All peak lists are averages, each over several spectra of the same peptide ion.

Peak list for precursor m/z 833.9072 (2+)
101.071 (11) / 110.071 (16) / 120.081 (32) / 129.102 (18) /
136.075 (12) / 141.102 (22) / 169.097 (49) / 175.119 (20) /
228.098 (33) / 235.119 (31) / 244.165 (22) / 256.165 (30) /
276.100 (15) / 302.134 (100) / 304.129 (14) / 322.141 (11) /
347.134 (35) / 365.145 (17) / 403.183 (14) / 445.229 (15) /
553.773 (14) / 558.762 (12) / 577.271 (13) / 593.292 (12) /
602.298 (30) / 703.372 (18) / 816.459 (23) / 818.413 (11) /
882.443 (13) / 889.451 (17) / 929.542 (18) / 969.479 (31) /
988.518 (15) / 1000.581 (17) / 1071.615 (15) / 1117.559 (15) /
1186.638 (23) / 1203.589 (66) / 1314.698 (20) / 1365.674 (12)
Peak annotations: 302.134 [y(3)]; 120.081 [imm(F)]; 889.451 [b(9)]; 110.071 [imm(H)]; 1117.559 [b(11)]; 988.518 [b(10)]; 445.229 [b(9)++]; 403.183 [y(4)]; 577.271 [b(6)]; 1365.674 [b(13)]; 101.071 [imm(Q)]; 818.413 [b(8)]
Top candidate: HGGPEVLQAVEFTPAD (90%)
Modifications: none | Theoretical neutral mass: 1665.7999 Da | Explained intensity: 30% | Protein match: Quinone oxidoreductase 1 (qorA, P28304)

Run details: Sample source (organism): Escherichia coli. The peptide ions were fragmented by HCD.